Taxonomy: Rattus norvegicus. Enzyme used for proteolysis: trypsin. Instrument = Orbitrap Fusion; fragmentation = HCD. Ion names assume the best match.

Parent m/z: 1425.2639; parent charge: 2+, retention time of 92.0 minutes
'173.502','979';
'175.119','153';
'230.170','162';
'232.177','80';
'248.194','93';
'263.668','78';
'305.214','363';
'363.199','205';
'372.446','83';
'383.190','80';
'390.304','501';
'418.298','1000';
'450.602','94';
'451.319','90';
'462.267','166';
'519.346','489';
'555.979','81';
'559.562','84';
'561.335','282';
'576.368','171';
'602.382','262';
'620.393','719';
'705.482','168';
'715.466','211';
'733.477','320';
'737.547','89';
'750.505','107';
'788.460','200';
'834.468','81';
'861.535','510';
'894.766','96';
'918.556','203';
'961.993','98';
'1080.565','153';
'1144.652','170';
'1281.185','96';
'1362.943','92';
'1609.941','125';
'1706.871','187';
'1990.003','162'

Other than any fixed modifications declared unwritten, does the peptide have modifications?
Yes, it has a TMTpro tag on the N-terminus.

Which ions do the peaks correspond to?
418.298 -> b1; 620.393 -> b3; 861.535 -> b5; 390.304 -> a1; 519.346 -> b2; 305.214 -> intact tag; 733.477 -> b4; 561.335 -> y5; 602.382 -> b3-H2O; 715.466 -> b4-H2O; 363.199 -> y3; 918.556 -> b6; 788.460 -> y7; 1144.652 -> b8; 705.482 -> a4; 462.267 -> y4; 175.119 -> y1; 1080.565 -> y9

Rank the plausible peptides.
[TMTpro]-ITTIQGPEPGTLQEYEQVVVSTR
Confidence in the match: 99%
Other candidates: none found

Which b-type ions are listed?
b1, b2, b3, b4, b5, b6 and b8.

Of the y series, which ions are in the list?
y1, y3, y4, y5, y7 and y9.